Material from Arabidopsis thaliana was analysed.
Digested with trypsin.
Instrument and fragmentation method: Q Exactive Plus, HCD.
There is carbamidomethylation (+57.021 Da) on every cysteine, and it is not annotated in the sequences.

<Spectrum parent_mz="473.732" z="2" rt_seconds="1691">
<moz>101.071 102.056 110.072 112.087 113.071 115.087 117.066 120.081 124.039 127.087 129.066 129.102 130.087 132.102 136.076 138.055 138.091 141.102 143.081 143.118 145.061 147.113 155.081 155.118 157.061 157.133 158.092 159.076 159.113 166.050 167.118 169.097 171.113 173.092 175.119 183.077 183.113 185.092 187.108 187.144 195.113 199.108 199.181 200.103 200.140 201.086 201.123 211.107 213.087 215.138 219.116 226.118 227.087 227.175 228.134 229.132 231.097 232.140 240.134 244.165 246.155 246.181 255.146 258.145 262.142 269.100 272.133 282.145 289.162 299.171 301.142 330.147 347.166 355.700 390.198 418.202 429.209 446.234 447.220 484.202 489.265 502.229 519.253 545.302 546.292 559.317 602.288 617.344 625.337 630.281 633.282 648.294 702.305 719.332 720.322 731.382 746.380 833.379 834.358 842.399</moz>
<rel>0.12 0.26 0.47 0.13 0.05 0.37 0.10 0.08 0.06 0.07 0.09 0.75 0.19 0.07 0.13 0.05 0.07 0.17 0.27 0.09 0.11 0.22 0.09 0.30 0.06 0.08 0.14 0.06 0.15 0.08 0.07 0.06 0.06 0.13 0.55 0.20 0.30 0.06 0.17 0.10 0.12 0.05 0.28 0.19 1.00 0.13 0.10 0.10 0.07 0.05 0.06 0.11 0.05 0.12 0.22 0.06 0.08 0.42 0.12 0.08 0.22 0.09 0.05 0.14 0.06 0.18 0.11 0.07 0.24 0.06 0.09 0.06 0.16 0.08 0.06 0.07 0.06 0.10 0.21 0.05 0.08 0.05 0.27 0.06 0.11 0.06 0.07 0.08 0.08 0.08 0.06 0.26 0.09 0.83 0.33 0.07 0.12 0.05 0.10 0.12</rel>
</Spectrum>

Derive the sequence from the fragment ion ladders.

The 2+ precursor at m/z 473.732 corresponds to a neutral mass of 945.449 Da.

For the y series, read from the C-terminus and start from water plus a proton (19.018):
y1 175.119: +156.101 = R
y2 289.162: +114.043 = N
y3 418.202: +129.040 = E
y4 519.253: +101.051 = T
y5 648.294: +129.041 = E
y6 719.332: +71.038 = A
How far from the last y ion to MH+? 227.12 = a gap consistent with A + R, or L/I + N, or Q + V

Take a proton (1.007) as the start and read the b series from the N-terminus:
b2 228.134: +227.127 = a gap consistent with A + R, or L/I + N, or Q + V
b3 299.171: +71.037 = A

These singly charged ions give only part of the sequence: (227.127 Da)AETENR.

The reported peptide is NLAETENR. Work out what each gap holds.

227.127 Da is NL, whose residues add up to 227.127.
Its calculated mass is 945.452 Da, and the precursor gives 945.449.

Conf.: 99%
Ion assignments:
* 102.056 = imm E
* 112.087 = imm R-NH3
* 158.092 = y1-NH3+
* 175.119 = y1+
* 200.140 = a2+
* 211.107 = b2-NH3+
* 228.134 = b2+
* 272.133 = y2-NH3+
* 282.145 = b3-NH3+
* 289.162 = y2+
* 299.171 = b3+
* 418.202 = y3+
* 502.229 = y4-NH3+
* 519.253 = y4+
* 630.281 = y5-H2O+
* 648.294 = y5+
* 702.305 = y6-NH3+
* 719.332 = y6+